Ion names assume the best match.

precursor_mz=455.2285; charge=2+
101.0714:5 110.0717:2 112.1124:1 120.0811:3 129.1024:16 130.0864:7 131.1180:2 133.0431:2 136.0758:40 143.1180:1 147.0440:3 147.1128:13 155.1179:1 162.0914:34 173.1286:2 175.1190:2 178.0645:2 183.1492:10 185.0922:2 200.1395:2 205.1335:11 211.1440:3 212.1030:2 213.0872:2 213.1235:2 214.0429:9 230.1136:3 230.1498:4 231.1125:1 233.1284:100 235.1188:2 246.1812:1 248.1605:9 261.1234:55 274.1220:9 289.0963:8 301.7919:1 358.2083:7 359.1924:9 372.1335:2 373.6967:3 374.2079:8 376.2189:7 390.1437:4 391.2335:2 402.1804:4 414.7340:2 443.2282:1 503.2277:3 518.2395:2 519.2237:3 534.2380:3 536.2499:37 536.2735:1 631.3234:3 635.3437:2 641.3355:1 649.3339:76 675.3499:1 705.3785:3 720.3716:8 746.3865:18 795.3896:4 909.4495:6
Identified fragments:
- immonium Q, 101.0714
- y1-H2O, 129.1024
- y1-NH3, 130.0864
- immonium C(cam), 133.0431
- immonium Y, 136.0758
- y1, 147.1128
- a1, 162.0914
- int(QT-H2O), 212.1030
- int(QT), 230.1136
- y2-H2O, 230.1498
- a2, 233.1284
- y2, 248.1605
- b2, 261.1234
- int(LC(cam)), 274.1220
- int(C(cam)Q), 289.0963
- y3-H2O, 358.2083
- y3-NH3, 359.1924
- int(C(cam)QT-H2O), 372.1335
- b3, 374.2079
- y3, 376.2189
- int(C(cam)QT), 390.1437
- int(LC(cam)Q), 402.1804
- int(LC(cam)QT), 503.2277
- y4-H2O, 518.2395
- y4-NH3, 519.2237
- b4, 534.2380
- y4, 536.2499
- y5-H2O, 631.3234
- y5, 649.3339
- y6, 720.3716
- p, 909.4495
Possible peptides: {"(+26)-YALC(cam)QTK": 0.50}

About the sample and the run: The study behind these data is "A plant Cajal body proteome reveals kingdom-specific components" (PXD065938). The sample was sourced from Nicotiana benthamiana. The protease here was trypsin. Where isotope peaks gave a fragment's charge, it was converted to its singly charged m/z.